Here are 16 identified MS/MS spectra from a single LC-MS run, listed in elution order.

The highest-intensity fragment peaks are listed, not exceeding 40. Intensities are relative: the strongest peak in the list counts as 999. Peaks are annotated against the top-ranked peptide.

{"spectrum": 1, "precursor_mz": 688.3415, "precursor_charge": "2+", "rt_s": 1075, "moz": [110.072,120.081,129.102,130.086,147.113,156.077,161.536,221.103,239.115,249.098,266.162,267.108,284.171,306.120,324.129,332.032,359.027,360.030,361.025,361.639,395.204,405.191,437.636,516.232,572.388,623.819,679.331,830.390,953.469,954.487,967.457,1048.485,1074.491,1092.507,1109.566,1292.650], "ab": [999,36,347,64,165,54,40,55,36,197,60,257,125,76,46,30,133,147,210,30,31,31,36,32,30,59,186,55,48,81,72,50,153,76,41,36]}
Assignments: imm(H) = 110.072, y1-H2O+ = 129.102, y1-NH3+ = 130.086, y1+ = 147.113, a2+ = 239.115, b2-H2O+ = 249.098, y2-H2O+ = 266.162, b2+ = 267.108, y2+ = 284.171, b3-H2O+ = 306.120, b3+ = 324.129, b4-H2O+ = 405.191, y11++ = 623.819, precursor-H2O++ = 679.331, y8+ = 953.469, b10-H2O+ = 1074.491, b10+ = 1092.507, y10+ = 1109.566
Likeliest peptide: EHGVPRDEATHK
Confidence: 99%

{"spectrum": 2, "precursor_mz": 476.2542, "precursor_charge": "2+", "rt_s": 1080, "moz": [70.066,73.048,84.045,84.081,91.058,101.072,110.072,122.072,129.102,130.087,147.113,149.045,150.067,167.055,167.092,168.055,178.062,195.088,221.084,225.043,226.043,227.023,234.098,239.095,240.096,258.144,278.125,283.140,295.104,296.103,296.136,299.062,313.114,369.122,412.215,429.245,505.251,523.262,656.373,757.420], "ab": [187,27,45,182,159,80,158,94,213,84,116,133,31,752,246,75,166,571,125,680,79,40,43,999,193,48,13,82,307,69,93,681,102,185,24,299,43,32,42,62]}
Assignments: imm(P) = 70.066, imm(Q-NH3) = 84.045, imm(K-NH3) = 84.081, imm(Q) = 101.072, imm(H) = 110.072, y1-H2O+ = 129.102, y1-NH3+ = 130.087, y1+ = 147.113, a2+ = 167.092, b2+ = 195.088, y2-NH3+ = 258.144, b3-H2O+ = 278.125, internal-PGQ = 283.140, b3+ = 296.136, y4-NH3+ = 412.215, y4+ = 429.245, b5-H2O+ = 505.251, b5+ = 523.262, y6+ = 656.373, y7+ = 757.420
Likeliest peptide: GHTLNPGQK
Confidence: 99%

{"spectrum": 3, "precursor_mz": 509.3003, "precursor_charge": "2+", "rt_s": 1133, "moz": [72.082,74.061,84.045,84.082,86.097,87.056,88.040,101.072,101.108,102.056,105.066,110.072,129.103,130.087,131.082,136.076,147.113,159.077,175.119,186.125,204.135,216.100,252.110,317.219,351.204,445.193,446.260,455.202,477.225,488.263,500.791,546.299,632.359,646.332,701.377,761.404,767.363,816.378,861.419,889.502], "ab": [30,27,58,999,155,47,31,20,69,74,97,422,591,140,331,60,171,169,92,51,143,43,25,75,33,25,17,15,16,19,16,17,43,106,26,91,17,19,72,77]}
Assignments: imm(V) = 72.082, imm(E-H2O) = 84.045, imm(K-NH3) = 84.082, imm(L/I) = 86.097, a1+ = 101.108, imm(E) = 102.056, y1-H2O+ = 129.103, y1-NH3+ = 130.087, y1+ = 147.113, y2-H2O+ = 186.125, y2+ = 204.135, y3+ = 317.219, internal-ESVE = 445.193, y4+ = 446.260, precursor-NH3++ = 500.791, y6+ = 632.359, b6+ = 701.377, y7+ = 761.404, y8+ = 889.502
Likeliest peptide: KKESVEIGK
Confidence: 99%
Another precursor seems to contribute: SASQSAHGFK (2+), giving b2+ = 159.077, y3+ = 351.204, y4+ = 488.263, y6+ = 646.332, y8+ = 861.419

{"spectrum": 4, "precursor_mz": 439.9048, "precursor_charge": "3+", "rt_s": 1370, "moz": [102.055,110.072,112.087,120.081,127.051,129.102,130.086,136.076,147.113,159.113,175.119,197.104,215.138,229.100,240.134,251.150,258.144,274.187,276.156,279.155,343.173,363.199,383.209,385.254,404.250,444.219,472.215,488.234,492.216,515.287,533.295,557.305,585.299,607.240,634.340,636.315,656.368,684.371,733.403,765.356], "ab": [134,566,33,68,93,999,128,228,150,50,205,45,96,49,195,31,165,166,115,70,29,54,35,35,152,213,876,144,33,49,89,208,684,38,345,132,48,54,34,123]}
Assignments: imm(E) = 102.055, imm(R-NH3) = 112.087, y1-H2O+ = 129.102, y1-NH3+ = 130.086, y1+ = 147.113, b2-NH3+ = 197.104, y2-H2O+ = 258.144, y2+ = 276.156, b3+ = 343.173, y3+ = 404.250, a4+ = 444.219, b4+ = 472.215, internal-TEKE = 488.234, y4-H2O+ = 515.287, y4+ = 533.295, a5+ = 557.305, b5+ = 585.299, y5+ = 634.340, a6+ = 656.368, b6+ = 684.371, y6+ = 733.403
Likeliest peptide: GREELVTEKEK
Confidence: 99%

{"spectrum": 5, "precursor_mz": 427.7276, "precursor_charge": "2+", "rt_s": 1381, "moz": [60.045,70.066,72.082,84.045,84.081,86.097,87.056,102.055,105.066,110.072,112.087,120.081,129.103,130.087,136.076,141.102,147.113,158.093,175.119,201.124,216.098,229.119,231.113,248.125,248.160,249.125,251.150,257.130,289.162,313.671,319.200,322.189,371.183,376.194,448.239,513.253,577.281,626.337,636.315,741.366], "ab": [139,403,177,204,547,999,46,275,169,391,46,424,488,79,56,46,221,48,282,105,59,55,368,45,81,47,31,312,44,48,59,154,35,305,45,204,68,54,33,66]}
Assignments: imm(S) = 60.045, imm(L/I) = 86.097, imm(N) = 87.056, imm(H) = 110.072, imm(R-NH3) = 112.087, y1-NH3+ = 158.093, y1+ = 175.119, a2+ = 201.124, b2+ = 229.119, y4-H2O++ = 248.125, internal-LH = 251.150, y4++ = 257.130, y2+ = 289.162, y5++ = 313.671, y6++ = 371.183, y3+ = 376.194, y4+ = 513.253, y5+ = 626.337, y6+ = 741.366
Likeliest peptide: LDLHSNR
Confidence: 99%

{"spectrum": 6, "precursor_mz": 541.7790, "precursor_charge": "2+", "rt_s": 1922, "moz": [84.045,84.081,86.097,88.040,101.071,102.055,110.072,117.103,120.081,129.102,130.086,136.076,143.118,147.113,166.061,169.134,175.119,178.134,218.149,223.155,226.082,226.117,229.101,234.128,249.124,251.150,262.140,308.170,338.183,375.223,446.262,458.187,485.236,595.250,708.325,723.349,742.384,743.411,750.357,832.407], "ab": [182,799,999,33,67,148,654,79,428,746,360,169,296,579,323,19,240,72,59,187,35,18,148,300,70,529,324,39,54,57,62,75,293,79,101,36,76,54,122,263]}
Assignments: imm(K-NH3) = 84.081, imm(L/I) = 86.097, imm(D) = 88.040, imm(H) = 110.072, y1-H2O+ = 129.102, y1-NH3+ = 130.086, y1+ = 147.113, a2+ = 223.155, b2+ = 251.150, y2+ = 262.140, b3+ = 308.170, y3+ = 375.223, y4+ = 446.262, y9++ = 485.236, b7+ = 708.325, y8+ = 832.407
Likeliest peptide: LHGVDDAIDK
Confidence: 99%

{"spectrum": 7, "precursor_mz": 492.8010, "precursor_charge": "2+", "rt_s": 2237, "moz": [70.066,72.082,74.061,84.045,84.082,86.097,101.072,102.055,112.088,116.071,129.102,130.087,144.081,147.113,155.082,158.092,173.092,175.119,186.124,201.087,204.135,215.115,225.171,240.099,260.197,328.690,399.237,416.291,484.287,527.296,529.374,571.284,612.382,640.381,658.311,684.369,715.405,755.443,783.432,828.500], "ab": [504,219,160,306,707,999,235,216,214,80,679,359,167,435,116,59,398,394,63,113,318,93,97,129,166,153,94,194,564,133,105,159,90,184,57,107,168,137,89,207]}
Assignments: imm(E-H2O) = 84.045, imm(L/I) = 86.097, imm(Q) = 101.072, imm(E) = 102.055, imm(R-NH3) = 112.088, y1-NH3+ = 158.092, y1+ = 175.119, y2-NH3+ = 215.115, b3+ = 399.237, precursor-NH3++ = 484.287, b4+ = 527.296, a5+ = 612.382, b5+ = 640.381, y6+ = 715.405, y7+ = 828.500
Likeliest peptide: RLEQILGR
Confidence: 99%

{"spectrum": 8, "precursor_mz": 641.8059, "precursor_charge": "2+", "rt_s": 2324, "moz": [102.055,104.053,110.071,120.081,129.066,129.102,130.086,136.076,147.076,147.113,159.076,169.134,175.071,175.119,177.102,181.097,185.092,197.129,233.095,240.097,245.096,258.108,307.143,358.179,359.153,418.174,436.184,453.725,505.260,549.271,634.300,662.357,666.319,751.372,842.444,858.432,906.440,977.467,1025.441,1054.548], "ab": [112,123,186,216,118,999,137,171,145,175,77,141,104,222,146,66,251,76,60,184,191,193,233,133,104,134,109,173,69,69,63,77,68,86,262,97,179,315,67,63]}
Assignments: imm(E) = 102.055, imm(M) = 104.053, y1-H2O+ = 129.102, y1-NH3+ = 130.086, a2+ = 147.076, y1+ = 147.113, b2+ = 175.071, b3-H2O+ = 258.108, y2+ = 307.143, internal-PM(ox)L = 358.179, b4-H2O+ = 359.153, y3-H2O+ = 418.174, y3+ = 436.184, y7++ = 453.725, y4+ = 549.271, y5+ = 662.357, y7-CH4SO+ = 842.444, y7+ = 906.440
Likeliest peptide: SSTTPM(ox)LIEC(cam)K
Confidence: 99%

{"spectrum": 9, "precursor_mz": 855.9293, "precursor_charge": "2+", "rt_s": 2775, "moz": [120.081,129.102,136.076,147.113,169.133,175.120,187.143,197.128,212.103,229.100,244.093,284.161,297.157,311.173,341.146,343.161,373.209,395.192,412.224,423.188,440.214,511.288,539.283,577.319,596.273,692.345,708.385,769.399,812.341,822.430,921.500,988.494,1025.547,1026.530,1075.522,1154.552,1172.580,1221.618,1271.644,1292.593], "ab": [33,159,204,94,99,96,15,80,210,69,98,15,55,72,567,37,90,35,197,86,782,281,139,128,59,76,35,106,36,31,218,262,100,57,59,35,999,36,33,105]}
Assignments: y1-H2O+ = 129.102, y1+ = 147.113, a2+ = 169.133, b2+ = 197.128, internal-PN = 212.103, internal-NE = 244.093, internal-VPS = 284.161, internal-PAQ = 297.157, b3+ = 311.173, internal-PNE = 341.146, internal-NEV = 343.161, b4-NH3+ = 423.188, b4+ = 440.214, a5+ = 511.288, b5+ = 539.283, y5+ = 577.319, y6+ = 692.345, y9+ = 988.494, y10+ = 1075.522, y11+ = 1172.580, y12+ = 1271.644
Likeliest peptide: VPNEVPSPAQDSETLK
Confidence: 99%

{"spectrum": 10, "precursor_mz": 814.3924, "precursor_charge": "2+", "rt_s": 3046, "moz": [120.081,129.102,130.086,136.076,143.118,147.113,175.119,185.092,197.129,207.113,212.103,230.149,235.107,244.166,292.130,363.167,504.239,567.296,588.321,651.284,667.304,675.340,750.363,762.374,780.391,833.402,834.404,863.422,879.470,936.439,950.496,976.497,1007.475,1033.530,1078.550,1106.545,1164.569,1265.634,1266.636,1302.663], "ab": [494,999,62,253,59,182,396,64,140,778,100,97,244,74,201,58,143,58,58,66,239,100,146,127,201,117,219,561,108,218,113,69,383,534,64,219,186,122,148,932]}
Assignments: imm(F) = 120.081, y1+ = 175.119, a2+ = 207.113, b2+ = 235.107, b3+ = 363.167, y7+ = 675.340, y8+ = 762.374, y9+ = 863.422, y10+ = 976.497, y11+ = 1033.530, y12+ = 1164.569, y13+ = 1265.634, y13+ isotope = 1266.636
Likeliest peptide: SFQTMGITSSGPASTR
Confidence: 99%

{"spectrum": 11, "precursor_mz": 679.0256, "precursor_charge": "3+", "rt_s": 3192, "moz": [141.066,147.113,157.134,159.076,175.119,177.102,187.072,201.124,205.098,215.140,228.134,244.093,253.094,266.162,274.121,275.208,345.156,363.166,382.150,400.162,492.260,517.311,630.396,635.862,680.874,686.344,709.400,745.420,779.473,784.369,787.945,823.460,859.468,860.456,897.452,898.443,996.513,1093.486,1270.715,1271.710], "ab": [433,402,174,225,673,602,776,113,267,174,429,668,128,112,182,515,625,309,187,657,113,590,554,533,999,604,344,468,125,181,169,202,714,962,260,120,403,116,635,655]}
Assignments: y1+ = 147.113, a2+ = 159.076, b2+ = 187.072, internal-AGV = 228.134, b3+ = 244.093, y2+ = 275.208, internal-PEHK = 492.260, y10++ = 635.862, y11++ = 709.400, y6+ = 779.473, internal-PEHKYE = 784.369, y10+ = 1270.715, y10+ isotope = 1271.710
Likeliest peptide: ADGFAGVFPEHKYEIVKK
Confidence: 90%
Another precursor seems to contribute: FDHFSEGETKNDLTGLAR (3+), giving y1+ = 175.119, b3+ = 400.162, y5+ = 517.311, y6+ = 630.396, y7+ = 745.420, y8+ = 859.468

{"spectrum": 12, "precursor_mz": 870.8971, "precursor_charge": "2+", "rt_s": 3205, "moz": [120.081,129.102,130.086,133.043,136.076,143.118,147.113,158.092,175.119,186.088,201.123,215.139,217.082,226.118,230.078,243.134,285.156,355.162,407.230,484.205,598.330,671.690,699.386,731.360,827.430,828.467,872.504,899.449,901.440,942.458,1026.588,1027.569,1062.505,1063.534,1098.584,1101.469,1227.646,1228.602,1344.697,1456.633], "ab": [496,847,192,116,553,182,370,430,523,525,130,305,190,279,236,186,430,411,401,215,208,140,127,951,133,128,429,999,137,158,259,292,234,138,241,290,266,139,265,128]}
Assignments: imm(F) = 120.081, y1-H2O+ = 129.102, y1-NH3+ = 130.086, imm(C(cam)) = 133.043, imm(Y) = 136.076, y1+ = 147.113, a2+ = 158.092, b2+ = 186.088, b3+ = 285.156, b4-NH3+ = 355.162, internal-PEQE = 484.205, y6+ = 731.360, y8+ = 899.449, y9+ = 1062.505, y12+ = 1456.633
Likeliest peptide: NAVSC(cam)FYPAPEQETK
Confidence: 90%

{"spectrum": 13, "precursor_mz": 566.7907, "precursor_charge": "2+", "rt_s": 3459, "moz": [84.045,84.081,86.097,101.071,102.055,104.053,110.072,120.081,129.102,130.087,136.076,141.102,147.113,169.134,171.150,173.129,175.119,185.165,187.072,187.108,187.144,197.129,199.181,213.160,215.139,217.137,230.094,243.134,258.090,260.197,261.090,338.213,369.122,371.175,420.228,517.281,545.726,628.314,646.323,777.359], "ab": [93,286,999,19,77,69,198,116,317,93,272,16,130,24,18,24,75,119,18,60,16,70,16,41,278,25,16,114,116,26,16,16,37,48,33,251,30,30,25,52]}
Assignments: imm(E-H2O) = 84.045, imm(K-NH3) = 84.081, imm(L/I) = 86.097, a1+ = 102.055, imm(M) = 104.053, y1-H2O+ = 129.102, y1-NH3+ = 130.087, y1+ = 147.113, a2+ = 215.139, internal-PC(cam)-CO = 230.094, b2+ = 243.134, internal-PC(cam) = 258.090, y2+ = 260.197, internal-ME = 261.090, internal-PC(cam)L = 371.175, y3+ = 420.228, y4+ = 517.281, y5-H2O+ = 628.314, y5+ = 646.323, y6+ = 777.359
Likeliest peptide: ELIMEPC(cam)LK
Confidence: 99%

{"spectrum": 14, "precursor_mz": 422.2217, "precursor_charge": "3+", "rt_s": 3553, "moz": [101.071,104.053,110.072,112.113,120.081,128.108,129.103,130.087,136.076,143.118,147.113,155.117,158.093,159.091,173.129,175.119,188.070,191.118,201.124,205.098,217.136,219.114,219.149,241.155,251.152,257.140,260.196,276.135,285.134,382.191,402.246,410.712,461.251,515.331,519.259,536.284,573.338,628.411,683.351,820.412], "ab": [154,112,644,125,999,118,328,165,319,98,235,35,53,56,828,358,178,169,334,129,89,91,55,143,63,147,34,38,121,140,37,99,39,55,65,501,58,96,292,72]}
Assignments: imm(M) = 104.053, imm(H) = 110.072, imm(F) = 120.081, imm(Y) = 136.076, y1-NH3+ = 158.093, a2+ = 173.129, y1+ = 175.119, b2+ = 201.124, internal-LH = 251.152, internal-HF-CO = 257.140, internal-HF = 285.134, internal-MLH = 382.191, y6++ = 410.712, y4-NH3+ = 519.259, y4+ = 536.284, y5+ = 683.351, y6+ = 820.412
Likeliest peptide: TVMLHFPTYR
Confidence: 99%

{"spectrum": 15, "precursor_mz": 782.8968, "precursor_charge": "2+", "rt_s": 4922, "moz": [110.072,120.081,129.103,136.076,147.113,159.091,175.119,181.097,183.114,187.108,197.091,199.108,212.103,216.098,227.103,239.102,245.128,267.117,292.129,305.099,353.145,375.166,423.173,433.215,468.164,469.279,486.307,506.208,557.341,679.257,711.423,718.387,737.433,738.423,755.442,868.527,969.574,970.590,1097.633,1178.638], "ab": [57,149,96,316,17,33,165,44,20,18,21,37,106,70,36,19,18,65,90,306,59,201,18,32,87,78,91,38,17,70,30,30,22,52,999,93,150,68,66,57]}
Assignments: imm(Y) = 136.076, y1+ = 175.119, internal-PT-H2O = 181.097, internal-PT = 199.108, internal-YQ = 292.129, b2+ = 305.099, internal-MYQ = 423.173, b3+ = 468.164, y4-NH3+ = 469.279, y4+ = 486.307, y5+ = 557.341, b5-H2O+ = 679.257, y7-H2O+ = 737.433, y7+ = 755.442, y8+ = 868.527, y9+ = 969.574, y10+ = 1097.633
Likeliest peptide: (ac)-MMYQTIPTAPTIR
Confidence: 99%

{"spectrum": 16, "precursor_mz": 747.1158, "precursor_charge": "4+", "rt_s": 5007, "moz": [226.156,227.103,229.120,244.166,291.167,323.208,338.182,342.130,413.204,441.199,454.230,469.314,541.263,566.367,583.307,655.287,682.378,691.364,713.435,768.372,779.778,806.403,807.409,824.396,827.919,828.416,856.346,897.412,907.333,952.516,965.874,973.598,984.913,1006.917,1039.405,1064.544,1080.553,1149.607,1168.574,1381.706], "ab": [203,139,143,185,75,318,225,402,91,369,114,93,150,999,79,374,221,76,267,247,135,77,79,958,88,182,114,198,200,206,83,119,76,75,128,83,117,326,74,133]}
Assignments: y3+ = 291.167, internal-PED = 342.130, internal-PEDV = 441.199, y4+ = 454.230, y5+ = 541.263, b5+ = 583.307, b6+ = 682.378, y12++ = 691.364, y7+ = 824.396, y14++ = 827.919, y9+ = 1080.553, b11+ = 1168.574, y12+ = 1381.706
Likeliest peptide: KLPEDVWGGDAYSWSTLQKPWSYGSK
Confidence: 90%

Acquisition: Sample organism: Arabidopsis thaliana. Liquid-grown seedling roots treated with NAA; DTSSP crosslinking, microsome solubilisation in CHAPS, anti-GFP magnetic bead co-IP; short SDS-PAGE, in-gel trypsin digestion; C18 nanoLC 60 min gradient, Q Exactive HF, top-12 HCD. The protein sample was treated with trypsin for digestion.